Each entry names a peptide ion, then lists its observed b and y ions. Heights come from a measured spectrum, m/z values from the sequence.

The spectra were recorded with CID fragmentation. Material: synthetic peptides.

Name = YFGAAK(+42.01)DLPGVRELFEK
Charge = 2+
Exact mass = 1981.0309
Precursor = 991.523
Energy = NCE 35
# M/Z,Abundance,assignment
311.14,10,b2
368.16,60,b3
423.22,70,y3
439.20,30,b4
489.27,10,y8^2+
510.23,70,b5
536.31,80,y4
537.80,40,y9^2+
581.30,10,b11^2+
594.34,30,y10^2+
651.86,80,y11^2+
665.35,40,y5
680.34,100,b6
723.87,20,b13^2+
736.91,70,y12^2+
772.43,100,y13^2+
780.41,50,b14^2+
795.37,350,b7
807.95,80,y14^2+
821.45,200,y6
836.46,440,y15^2+
853.95,70,b15^2+
908.45,230,b8
909.99,170,y16^2+
918.47,100,b16^2+
920.52,30,y7
977.54,120,y8
1062.53,10,b10
1074.59,1000,y9
1161.59,60,b11
1187.68,830,y10
1302.71,180,y11
1317.69,40,b12
1446.74,70,b13
1472.81,90,y12
1543.85,60,y13
1559.82,120,b14
1614.89,10,y14
1671.91,30,y15
1706.89,90,b15
1835.93,40,b16
END

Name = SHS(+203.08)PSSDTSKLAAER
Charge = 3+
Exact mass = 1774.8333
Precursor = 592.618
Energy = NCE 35
# M/Z,Abundance,assignment
175.12,20,y1
225.10,280,b2
258.11,20,b3^2+
344.21,20,y6^2+
375.20,20,y3
387.73,20,y7^2+
438.25,240,y8^2+
446.24,60,y4
495.76,30,y9^2+
501.70,20,b8^2+
515.21,60,b3
539.28,40,y10^2+
545.22,20,b9^2+
559.32,90,y5
582.80,20,y11^2+
631.32,500,y12^2+
665.81,70,b11^2+
687.41,50,y6
699.29,20,b5
701.33,20,b12^2+
774.45,50,y7
776.38,1000,y13^2+
786.33,160,b6
801.37,10,b14^2+
844.91,10,y14^2+
875.49,20,y8
901.35,50,b7
1261.64,140,y12
END

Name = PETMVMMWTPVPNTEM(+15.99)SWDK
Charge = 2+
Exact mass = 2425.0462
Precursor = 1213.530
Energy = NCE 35
# M/Z,Abundance,assignment
459.19,20,b4
535.25,20,y4
558.26,70,b5
682.29,30,y5
689.30,100,b6
803.86,30,y13^2+
811.33,20,y6
820.34,130,b7
912.38,40,y7
1006.42,210,b8
1026.42,10,y8
1100.48,10,y18^2+
1107.47,350,b9
1123.47,780,y9
1204.52,20,b10
1222.54,10,y10
1303.59,280,b11
1319.59,1000,y11
1420.64,580,y12
1514.68,20,b13
1606.72,260,y13
1737.76,120,y14
1744.77,20,b15
1868.80,90,y15
END

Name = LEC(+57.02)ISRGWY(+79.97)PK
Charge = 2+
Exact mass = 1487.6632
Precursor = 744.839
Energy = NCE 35
# M/Z,Abundance,assignment
243.13,50,b2
244.17,220,y2
403.16,120,b3
408.71,20,b7^2+
443.70,30,y6^2+
487.20,370,y3
501.74,30,b8^2+
516.25,50,b4
543.76,140,y8^2+
603.28,30,b5
623.78,780,y9^2+
671.79,130,b10^2+
673.27,110,y4
688.30,120,y10^2+
730.30,350,y5
759.38,240,b6
816.40,70,b7
886.40,120,y6
973.43,370,y7
1002.48,520,b8
1086.51,110,y8
1245.51,1000,b9
1246.54,400,y9
1342.56,40,b10
END

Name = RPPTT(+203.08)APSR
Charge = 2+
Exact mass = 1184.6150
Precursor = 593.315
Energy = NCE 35
# M/Z,Abundance,assignment
175.12,80,y1
254.16,40,b2
262.15,10,y2
359.20,60,y3
414.22,360,b6^2+
430.24,60,y4
462.74,210,b7^2+
515.26,230,y8^2+
756.39,30,b5
827.43,140,b6
835.42,20,y6
924.48,50,b7
932.47,120,y7
1011.51,320,b8
1029.52,1000,y8
END

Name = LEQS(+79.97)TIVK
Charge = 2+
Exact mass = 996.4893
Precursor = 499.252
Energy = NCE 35
# M/Z,Abundance,assignment
147.11,140,y1
230.66,20,y4^2+
243.13,1000,b2
246.18,200,y2
314.16,20,y5^2+
359.27,170,y3
371.19,180,b3
378.19,100,y6^2+
442.71,370,y7^2+
460.31,250,y4
538.19,20,b4
627.31,290,y5
639.24,140,b5
752.32,110,b6
755.37,640,y6
851.39,160,b7
884.41,30,y7
END